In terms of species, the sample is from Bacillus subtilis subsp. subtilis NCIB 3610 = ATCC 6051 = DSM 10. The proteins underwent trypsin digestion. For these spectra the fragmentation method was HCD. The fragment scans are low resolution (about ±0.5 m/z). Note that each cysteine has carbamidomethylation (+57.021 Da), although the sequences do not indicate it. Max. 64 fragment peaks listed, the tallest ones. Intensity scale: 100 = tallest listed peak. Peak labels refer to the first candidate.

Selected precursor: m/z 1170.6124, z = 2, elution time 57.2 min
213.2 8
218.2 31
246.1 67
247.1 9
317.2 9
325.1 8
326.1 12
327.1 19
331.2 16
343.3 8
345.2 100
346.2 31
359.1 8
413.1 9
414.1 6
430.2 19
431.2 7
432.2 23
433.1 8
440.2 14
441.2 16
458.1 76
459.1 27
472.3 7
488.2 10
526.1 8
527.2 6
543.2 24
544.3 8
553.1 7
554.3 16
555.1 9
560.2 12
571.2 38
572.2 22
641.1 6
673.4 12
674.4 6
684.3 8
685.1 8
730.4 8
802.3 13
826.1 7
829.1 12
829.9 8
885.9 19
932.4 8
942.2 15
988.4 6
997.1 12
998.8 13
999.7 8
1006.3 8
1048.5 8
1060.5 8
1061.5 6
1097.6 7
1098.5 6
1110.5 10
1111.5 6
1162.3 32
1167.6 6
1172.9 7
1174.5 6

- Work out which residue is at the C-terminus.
  Lysine (K).

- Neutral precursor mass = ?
  Taking the proton mass 1.00728 off the m/z and then multiplying by 2 gives 2339.210 Da.

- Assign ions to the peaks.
  y2 at 218.2, b2 at 246.1, a3 at 317.2, b3-H2O at 327.1, y3 at 331.2, b3 at 345.2, a4 at 430.2, y4 at 432.2, y4 isotope at 433.1, b4-H2O at 440.2, b4-NH3 at 441.2, b4 at 458.1, b4 isotope at 459.1, a5 or y5-NH3 at 543.2, b5-H2O at 553.1, b5-NH3 at 554.3, y5 at 560.2, b5 at 571.2, y6 at 673.4, y6 isotope at 674.4, b6 at 684.3, y7 at 802.3, y15++ at 829.1, y17++ at 942.2, y9 at 1060.5, y9 isotope at 1061.5, b20++ at 1097.6, b10 at 1110.5, b10 isotope at 1111.5, b11 at 1167.6

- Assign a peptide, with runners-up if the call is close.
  {"MNVLIISDSHGLEEELQTIAK": "very high"}

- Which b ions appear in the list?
  b2, b3, b4, b5, b6, b10, b11 and b20.